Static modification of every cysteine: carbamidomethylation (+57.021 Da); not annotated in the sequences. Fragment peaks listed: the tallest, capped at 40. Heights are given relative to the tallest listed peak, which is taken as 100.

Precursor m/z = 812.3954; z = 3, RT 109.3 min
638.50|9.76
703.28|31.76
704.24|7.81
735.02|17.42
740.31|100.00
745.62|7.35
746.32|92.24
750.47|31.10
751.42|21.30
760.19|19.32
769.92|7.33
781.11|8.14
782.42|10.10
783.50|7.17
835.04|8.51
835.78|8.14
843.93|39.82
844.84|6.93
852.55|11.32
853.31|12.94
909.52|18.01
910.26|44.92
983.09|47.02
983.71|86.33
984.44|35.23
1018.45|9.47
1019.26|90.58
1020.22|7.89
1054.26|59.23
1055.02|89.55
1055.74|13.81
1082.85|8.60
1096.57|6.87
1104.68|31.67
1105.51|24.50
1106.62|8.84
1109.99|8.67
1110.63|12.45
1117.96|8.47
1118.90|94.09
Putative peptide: SIQAAFNWLEFHQLPNGCFR
Reliability: good, 90%
Molecular formula: C112H159N31O29S | Theoretical neutral mass: 2434.1641 Da | Intensity explained: 20% | Backbone bonds with an ion: 8 of 19 | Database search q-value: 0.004 | Protein's organism: Gallus gallus | Observed mass: 2434.164 Da
What each peak is: 750.47 y6, 638.50 y10 2+, 852.55 y13 2+, 909.52 y14 2+, 983.09 y15 2+, 1018.45 y16 2+, 1054.26 y17 2+, 1117.96 y18 2+, 1110.63 y9-H2O, 703.28 y11 2+ or y17 3+

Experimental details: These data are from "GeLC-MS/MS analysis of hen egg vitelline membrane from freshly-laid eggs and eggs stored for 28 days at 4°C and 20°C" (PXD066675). The biological source of the sample is Gallus gallus. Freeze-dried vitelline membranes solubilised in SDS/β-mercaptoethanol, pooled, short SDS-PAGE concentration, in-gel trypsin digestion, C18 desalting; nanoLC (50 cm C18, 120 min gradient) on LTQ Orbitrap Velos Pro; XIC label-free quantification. Sample conditions: strain: Lohmann Tradition laying hens; material: egg vitelline membrane; time: 28 days storage; treatment: storage at 20 °C. The proteins underwent trypsin digestion. For these measurements the instrument was LTQ Orbitrap Velos. Fragments were measured at unit resolution, so match them within 0.5 m/z.